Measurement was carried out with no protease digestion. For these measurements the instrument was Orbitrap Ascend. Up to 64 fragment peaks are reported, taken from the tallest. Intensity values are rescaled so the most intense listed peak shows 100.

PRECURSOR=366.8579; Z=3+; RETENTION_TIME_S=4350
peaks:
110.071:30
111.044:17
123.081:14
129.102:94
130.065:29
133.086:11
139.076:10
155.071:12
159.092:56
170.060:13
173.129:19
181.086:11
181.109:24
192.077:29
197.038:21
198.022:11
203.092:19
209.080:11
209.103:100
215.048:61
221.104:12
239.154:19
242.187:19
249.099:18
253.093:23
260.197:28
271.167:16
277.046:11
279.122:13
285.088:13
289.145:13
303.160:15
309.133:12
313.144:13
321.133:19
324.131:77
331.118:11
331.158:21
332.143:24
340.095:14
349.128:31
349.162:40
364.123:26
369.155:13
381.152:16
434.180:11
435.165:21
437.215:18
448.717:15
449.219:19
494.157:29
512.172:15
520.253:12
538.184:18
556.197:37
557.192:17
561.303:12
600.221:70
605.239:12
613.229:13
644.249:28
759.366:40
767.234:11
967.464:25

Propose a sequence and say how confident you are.
AHDLTKWDL, probability 99%

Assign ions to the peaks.
110.071 is immonium H, 159.092 is immonium W, 181.109 is a2+, 209.103 is b2+, 324.131 is b3+, 437.215 is b4+, 520.253 is b5-H2O+, 561.303 is y4+, 967.464 is b8+

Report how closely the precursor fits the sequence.
The expected m/z is 366.8575, making the error +1.2 ppm.